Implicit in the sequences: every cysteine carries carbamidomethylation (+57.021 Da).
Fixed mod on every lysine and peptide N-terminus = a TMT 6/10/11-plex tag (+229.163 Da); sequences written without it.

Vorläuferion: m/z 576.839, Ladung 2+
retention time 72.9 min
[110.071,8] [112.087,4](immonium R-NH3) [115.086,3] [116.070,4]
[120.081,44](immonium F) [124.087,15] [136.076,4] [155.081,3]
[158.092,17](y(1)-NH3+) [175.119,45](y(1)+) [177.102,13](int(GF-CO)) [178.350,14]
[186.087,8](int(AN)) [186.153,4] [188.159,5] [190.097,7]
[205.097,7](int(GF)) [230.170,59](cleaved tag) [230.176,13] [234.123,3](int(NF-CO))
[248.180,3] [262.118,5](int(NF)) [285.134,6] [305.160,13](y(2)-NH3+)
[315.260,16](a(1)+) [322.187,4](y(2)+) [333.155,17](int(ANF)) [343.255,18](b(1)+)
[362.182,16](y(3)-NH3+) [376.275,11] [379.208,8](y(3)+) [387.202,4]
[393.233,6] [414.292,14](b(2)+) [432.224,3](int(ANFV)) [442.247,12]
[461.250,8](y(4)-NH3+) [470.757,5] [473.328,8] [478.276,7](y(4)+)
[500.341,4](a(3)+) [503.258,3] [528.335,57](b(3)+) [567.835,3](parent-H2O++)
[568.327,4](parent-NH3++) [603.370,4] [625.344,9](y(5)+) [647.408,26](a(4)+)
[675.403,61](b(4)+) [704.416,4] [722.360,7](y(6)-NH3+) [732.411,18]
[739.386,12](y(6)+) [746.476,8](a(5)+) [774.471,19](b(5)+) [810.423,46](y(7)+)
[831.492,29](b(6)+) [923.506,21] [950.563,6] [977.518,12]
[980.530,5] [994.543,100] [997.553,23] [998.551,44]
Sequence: IANFVGFR (99%)
Mods: only the fixed ones; Backbone bonds with an ion: 7 of 7; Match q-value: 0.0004; Protein: Angiotensinogen (Agt, P11859); Position in protein: 100-107; Neutral mass: 1151.663 Da; Peptide ends: one end was not made by the enzyme; Residues whose order the peaks leave open: none

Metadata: The study covers Homo sapiens and Mus musculus. Sample conditions: material: patient-derived xenograft tumor; clinical group: ER-positive breast cancer; fraction: 04. Digested with trypsin. Instrument: LTQ Orbitrap (fragmentation by HCD).